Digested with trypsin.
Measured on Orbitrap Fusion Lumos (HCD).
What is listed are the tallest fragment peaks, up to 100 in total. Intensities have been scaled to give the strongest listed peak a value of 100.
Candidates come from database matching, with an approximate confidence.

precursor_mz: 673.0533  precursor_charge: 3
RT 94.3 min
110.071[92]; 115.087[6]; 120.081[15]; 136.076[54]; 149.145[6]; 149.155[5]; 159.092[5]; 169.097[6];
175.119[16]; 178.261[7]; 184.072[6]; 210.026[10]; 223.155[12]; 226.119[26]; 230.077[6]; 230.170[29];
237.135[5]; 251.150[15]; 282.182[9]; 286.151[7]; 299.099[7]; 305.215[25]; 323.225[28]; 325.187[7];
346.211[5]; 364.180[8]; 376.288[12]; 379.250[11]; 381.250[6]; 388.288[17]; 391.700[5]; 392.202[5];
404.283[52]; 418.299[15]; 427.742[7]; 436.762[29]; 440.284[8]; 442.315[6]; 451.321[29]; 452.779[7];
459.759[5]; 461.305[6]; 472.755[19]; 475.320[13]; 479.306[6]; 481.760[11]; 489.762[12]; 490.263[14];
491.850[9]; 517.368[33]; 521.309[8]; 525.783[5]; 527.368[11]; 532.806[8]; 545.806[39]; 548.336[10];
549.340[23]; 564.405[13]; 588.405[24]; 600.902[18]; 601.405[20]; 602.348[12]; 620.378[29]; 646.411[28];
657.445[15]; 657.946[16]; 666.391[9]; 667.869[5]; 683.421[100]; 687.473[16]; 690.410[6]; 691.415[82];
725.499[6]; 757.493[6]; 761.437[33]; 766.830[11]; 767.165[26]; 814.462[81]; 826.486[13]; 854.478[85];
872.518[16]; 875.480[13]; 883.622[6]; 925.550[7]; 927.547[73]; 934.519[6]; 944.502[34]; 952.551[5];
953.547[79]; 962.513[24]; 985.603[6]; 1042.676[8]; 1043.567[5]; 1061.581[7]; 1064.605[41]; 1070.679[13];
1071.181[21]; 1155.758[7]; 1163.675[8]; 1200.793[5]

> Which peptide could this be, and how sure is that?
1. [+304.2071]-LMAAYVHLMPALVQR 99%

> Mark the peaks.
110.071 Imm-H
136.076 Imm-Y
169.097 internal PA
175.119 y1
223.155 internal HL-28
237.135 internal VH
251.150 internal HL
282.182 internal PAL
286.151 y2-17
305.215 whole tag
381.250 internal PALV
418.299 b1
532.806 y9^2
545.806 b7^2
549.340 b2
602.348 b8^2
620.378 b3
666.391 y6-17
667.869 b9^2
683.421 y6
691.415 b4
814.462 y7
826.486 a5
854.478 b5
925.550 a6
927.547 y8
953.547 b6
1064.605 y9
1163.675 y10

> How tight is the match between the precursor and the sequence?
The calculated m/z is 673.0519, so the error is +2.1 ppm.